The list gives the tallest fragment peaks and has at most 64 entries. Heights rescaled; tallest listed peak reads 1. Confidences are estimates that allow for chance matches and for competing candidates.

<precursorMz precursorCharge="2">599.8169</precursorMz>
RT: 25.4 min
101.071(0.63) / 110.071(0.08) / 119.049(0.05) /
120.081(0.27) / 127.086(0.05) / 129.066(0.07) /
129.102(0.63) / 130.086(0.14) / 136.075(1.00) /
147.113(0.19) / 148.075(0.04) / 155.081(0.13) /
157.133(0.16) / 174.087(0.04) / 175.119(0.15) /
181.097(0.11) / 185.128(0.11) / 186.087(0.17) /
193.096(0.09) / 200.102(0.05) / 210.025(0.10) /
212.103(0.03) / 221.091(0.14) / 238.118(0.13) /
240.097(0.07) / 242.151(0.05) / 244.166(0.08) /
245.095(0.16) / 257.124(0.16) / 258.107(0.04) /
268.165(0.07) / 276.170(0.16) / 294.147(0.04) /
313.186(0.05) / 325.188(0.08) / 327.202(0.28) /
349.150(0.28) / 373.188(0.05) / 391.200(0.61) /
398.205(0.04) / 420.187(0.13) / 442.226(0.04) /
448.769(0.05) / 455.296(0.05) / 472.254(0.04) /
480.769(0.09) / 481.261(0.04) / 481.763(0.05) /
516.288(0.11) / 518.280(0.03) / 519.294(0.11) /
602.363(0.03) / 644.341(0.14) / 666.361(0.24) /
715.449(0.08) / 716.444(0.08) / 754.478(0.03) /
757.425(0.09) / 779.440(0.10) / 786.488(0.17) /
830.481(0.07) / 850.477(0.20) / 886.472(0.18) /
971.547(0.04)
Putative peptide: YGQALFKPM[Oxidation]K [very high]
PTMs: oxidation on M9; Elemental formula: C56H87N13O14S; Explained intensity: 74%; Measured neutral mass: 1197.619 Da; Specificity: one end was not made by the enzyme; Stretches of unproven order: none
Peak identities:
Y immonium	136.075
y1-H2O+	129.102
Q immonium	101.071
y3+	391.200
b3+	349.150
y3-CH4SO+	327.202
F immonium	120.081
y5+	666.361
y7+	850.477
y1+	147.113
internal GQ	186.087
y7-CH4SO+	786.488
internal AL-CO	157.133
internal PM[Oxidation]	245.095
internal FK	276.170
internal GQA	257.124
b2+	221.091
y1-NH3+	130.086
b4+	420.187
internal AL	185.128
y4+	519.294
y6+	779.440
a2+	193.096
y6-CH4SO+	715.449
internal QA	200.102
internal QAL	313.186
y4-CH4SO+	455.296
y3-H2O+	373.188
y8-NH3++ isotope	481.763
y2+	294.147
y8-NH3++	481.261
y9++	518.280
y5-CH4SO+	602.363

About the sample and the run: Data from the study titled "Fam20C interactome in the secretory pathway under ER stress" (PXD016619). organism=Homo sapiens. Recorded for this sample: strain: HepG2; material: cells; genotype: FLAG-tagged Fam20C overexpression; extract: anti-FLAG immunoprecipitation, in-gel digest. Enzyme: trypsin. Tandem mass spectra were obtained on Q Exactive by means of HCD fragmentation.